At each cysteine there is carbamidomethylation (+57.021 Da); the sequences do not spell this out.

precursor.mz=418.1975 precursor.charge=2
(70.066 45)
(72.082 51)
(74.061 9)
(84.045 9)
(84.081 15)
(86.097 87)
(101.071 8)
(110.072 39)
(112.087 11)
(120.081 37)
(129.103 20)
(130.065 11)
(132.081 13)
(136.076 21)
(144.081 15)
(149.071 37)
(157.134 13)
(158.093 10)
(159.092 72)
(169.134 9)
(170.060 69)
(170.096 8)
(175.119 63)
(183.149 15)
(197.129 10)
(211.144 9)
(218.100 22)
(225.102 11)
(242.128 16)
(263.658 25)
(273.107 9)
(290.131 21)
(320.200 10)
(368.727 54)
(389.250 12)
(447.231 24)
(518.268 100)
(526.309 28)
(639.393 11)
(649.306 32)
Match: WMAASNR
Assignment confidence: secure, 99%
Elemental formula: C35H54N12O10S | Calculated mass: 834.3807 Da | Error: -0.3 ppm | Bond coverage: 4 of 6 | Source protein: ABC transporter ATP-binding subunit (FRAAL6619, Q0RBE4) | Taxon: Frankia alni | Residues the ladder does not order: A4-N6
Peak assignments: 518.268 = y5 | 159.092 = imm. W | 175.119 = y1 | 649.306 = y6 | 447.231 = y4 | 290.131 = a2 | 112.087 = imm. R-NH3 | 158.093 = y1-NH3

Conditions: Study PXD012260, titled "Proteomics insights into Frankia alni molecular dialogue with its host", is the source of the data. The sample was prepared from Frankia alni ACN14a. Sample conditions: strain: ACN14a. The digesting enzyme was trypsin. MS instrument: Q Exactive.